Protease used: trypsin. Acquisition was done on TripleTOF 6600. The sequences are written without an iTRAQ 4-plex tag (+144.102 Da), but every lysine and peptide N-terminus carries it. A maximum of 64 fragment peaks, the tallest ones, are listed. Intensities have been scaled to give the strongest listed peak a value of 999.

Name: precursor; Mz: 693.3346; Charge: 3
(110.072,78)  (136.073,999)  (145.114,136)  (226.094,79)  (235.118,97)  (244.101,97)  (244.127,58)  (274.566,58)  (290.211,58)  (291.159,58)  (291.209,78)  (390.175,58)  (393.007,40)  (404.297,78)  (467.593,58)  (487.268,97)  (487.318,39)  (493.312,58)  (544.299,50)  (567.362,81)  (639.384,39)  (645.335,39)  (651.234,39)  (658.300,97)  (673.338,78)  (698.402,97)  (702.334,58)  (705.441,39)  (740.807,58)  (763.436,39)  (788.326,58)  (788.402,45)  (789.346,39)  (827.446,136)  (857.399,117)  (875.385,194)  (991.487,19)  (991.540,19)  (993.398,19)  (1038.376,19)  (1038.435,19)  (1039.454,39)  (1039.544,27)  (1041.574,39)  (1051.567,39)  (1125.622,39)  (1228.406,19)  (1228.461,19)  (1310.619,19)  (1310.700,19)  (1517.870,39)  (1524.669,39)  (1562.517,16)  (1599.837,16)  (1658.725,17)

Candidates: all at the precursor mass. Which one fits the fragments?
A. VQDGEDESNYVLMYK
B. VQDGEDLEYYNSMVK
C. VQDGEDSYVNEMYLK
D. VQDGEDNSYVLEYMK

C, VQDGEDSYVNEMYLK.

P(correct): 0.99
Fragment annotation: {"291.21": "y1", "404.30": "y2", "567.36": "y3", "698.40": "y4", "827.45": "y5", "487.27": "b3", "544.30": "b4", "673.34": "b5", "788.33": "b6", "875.39": "b7", "1038.44": "b8", "857.40": "b7-H2O", "645.34": "a5"}